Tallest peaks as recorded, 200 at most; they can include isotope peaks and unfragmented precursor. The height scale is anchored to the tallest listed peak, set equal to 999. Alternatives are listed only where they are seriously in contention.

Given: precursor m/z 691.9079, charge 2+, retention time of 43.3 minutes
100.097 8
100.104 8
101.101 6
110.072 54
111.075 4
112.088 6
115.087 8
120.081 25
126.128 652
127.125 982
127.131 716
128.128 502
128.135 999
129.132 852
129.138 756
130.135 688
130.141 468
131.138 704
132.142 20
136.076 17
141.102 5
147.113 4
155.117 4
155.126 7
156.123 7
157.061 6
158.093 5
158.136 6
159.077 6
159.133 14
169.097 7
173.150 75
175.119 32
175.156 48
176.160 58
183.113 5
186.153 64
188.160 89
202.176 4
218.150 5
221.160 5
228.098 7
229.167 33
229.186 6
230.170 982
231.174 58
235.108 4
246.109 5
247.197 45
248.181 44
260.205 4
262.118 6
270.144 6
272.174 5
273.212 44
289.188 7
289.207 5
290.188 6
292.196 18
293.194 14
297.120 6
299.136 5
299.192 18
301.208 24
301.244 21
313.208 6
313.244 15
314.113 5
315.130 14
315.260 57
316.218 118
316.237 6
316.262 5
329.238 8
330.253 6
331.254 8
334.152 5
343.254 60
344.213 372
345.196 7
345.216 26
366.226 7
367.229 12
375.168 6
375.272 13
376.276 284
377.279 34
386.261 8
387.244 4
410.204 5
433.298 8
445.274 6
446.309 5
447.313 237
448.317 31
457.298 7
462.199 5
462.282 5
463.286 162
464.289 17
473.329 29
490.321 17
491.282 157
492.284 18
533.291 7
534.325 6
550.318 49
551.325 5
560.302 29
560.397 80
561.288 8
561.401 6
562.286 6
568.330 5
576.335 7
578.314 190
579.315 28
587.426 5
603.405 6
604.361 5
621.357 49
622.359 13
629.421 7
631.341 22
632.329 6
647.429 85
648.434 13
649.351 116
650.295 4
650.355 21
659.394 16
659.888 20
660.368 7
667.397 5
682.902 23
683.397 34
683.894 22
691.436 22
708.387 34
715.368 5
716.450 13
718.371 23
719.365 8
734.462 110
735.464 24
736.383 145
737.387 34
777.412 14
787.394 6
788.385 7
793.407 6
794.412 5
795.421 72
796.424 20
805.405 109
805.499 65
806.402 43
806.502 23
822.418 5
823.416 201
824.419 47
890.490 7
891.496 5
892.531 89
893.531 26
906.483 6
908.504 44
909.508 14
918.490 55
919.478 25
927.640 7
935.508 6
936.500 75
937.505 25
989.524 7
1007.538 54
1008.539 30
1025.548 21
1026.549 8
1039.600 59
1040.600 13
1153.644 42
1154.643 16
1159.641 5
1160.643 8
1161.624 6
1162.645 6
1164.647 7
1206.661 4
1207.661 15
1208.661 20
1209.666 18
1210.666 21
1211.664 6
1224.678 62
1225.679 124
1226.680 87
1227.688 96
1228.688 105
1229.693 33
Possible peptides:
  [TMT6plex]-NFSASSIAK[TMT6plex]	confident
Modified residues: a TMT 6/10/11-plex tag on the N-terminus and a TMT 6/10/11-plex tag on K9
Chemical formula: C56[13C]8H105N13[15N]2O18
Calculated monoisotopic mass: 1381.7971 Da
Precursor mass error: +3.0 ppm
Backbone bonds with an ion: 8 of 8
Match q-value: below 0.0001
Precursor neutral mass: 1381.801 Da
Fragment ions: 120.081 (F immonium), 126.128 (reporter ion), 127.125 (reporter ion), 127.131 (reporter ion), 128.128 (reporter ion), 128.135 (reporter ion), 129.132 (reporter ion), 129.138 (reporter ion), 130.135 (reporter ion), 130.141 (reporter ion), 131.138 (reporter ion), 132.142 (reporter ion iso1), 159.077 (SA internal), 228.098 (SAS-H2O internal), 230.170 (cleaved tag), 231.174 (cleaved tag iso1), 235.108 (FS internal), 246.109 (SAS internal), 316.218 (a1), 344.213 (b1), 345.216 (b1 iso1), 376.276 (y1), 377.279 (y1 iso1), 447.313 (y2), 448.317 (y2 iso1), 463.286 (a2), 464.289 (a2 iso1), 491.282 (b2), 492.284 (b2 iso1), 550.318 (a3), 551.325 (a3 iso1), 560.302 (b3-H2O), 560.397 (y3), 561.288 (b3-NH3), 561.401 (y3 iso1), 562.286 (b3-NH3 iso1), 578.314 (b3), 579.315 (b3 iso1), 621.357 (a4), 622.359 (a4 iso1), 629.421 (y4-H2O), 631.341 (b4-H2O), 632.329 (b4-NH3), 647.429 (y4), 648.434 (y4 iso1), 649.351 (b4), 650.355 (b4 iso1), 682.902 (p-H2O 2+), 683.397 (p-NH3 2+), 683.894 (p-NH3 2+ iso1), 708.387 (a5), 716.450 (y5-H2O), 718.371 (b5-H2O), 734.462 (y5), 735.464 (y5 iso1), 736.383 (b5), 737.387 (b5 iso1), 795.421 (a6), 796.424 (a6 iso1), 805.405 (b6-H2O), 805.499 (y6), 806.402 (b6-H2O iso1), 806.502 (y6 iso1), 823.416 (b6), 824.419 (b6 iso1), 892.531 (y7), 893.531 (y7 iso1), 908.504 (a7), 909.508 (a7 iso1), 918.490 (b7-H2O), 919.478 (b7-NH3), 936.500 (b7), 937.505 (b7 iso1), 989.524 (b8-H2O), 1007.538 (b8), 1008.539 (b8 iso1), 1039.600 (y8), 1040.600 (y8 iso1)

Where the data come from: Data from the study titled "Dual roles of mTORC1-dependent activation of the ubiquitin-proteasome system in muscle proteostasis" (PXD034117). This one is from Mus musculus. Sample conditions: material: skeletal muscle. Protease: trypsin. MS instrument: Q Exactive HF.